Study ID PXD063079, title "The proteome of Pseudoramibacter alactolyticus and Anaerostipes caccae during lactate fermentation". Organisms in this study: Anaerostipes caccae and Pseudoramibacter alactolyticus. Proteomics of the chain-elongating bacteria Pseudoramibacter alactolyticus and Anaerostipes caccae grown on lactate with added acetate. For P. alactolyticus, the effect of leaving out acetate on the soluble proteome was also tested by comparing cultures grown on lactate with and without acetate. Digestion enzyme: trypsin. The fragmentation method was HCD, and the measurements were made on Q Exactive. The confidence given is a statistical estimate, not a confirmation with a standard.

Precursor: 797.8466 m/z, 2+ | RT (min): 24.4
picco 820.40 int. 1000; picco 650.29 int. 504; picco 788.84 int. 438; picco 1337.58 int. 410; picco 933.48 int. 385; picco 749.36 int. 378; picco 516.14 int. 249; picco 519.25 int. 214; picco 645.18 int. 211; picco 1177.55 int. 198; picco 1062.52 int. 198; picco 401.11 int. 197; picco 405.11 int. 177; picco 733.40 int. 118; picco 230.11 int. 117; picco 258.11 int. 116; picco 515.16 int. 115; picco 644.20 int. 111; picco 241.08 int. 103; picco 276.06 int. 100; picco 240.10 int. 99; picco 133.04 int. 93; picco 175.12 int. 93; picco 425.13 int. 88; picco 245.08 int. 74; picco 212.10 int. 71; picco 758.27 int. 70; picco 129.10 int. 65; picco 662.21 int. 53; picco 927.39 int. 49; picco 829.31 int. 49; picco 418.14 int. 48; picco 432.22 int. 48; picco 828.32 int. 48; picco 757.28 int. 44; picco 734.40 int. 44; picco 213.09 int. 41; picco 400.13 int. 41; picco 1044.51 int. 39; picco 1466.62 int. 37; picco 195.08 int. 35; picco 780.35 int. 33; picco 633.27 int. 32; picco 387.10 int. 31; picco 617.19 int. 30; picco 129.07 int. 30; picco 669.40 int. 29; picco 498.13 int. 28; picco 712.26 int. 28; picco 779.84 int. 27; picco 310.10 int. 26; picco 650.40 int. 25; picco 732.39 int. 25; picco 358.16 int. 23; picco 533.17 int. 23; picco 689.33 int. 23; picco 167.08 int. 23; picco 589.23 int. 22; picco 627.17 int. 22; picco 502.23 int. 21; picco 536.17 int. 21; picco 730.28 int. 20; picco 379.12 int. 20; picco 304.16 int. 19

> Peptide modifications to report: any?
Yes, the peptide has carbamidomethylation on C3.

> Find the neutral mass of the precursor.
The expression (m/z − 1.00728) × 2 evaluates to 1593.679 Da.

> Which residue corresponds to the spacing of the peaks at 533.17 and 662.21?
Spacing 129.04 -> glutamate (E), residue mass 129.04.

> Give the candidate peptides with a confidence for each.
{"QEC(cam)DEIAVMSQER": 0.99}

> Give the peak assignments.
820.40 = y7, 650.29 = y5, 788.84 = precursor-H2O++, 1337.58 = y11, 933.48 = y8, 749.36 = y6, 516.14 = b4-NH3, 519.25 = y4, 645.18 = b5-NH3, 1177.55 = y10, 1062.52 = y9, 401.11 = b3-NH3, 405.11 = int. EC(cam)D, 230.11 = a2, 258.11 = b2, 515.16 = b4-H2O, 644.20 = b5-H2O, 241.08 = b2-NH3, 276.06 = int. C(cam)D, 240.10 = b2-H2O, 133.04 = imm C(cam), 175.12 = y1, 245.08 = int. DE, 758.27 = b6-NH3, 662.21 = b5, 927.39 = b8-H2O, 418.14 = b3, 432.22 = y3, 828.32 = b7-H2O, 757.28 = b6-H2O, 400.13 = b3-H2O, 1044.51 = y9-H2O, 1466.62 = y12, 633.27 = y5-NH3, 387.10 = int. EC(cam)D-H2O, 358.16 = int. DEI, 533.17 = b4, 502.23 = y4-NH3, 304.16 = y2

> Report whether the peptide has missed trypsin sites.
Count: 0.

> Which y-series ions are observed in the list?
y1, y2, y3, y4, y5, y6, y7, y8, y9, y10, y11 and y12.

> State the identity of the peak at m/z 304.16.
The signal at m/z 304.16 corresponds to y2, namely the last 2 residues (ER), charge 1+.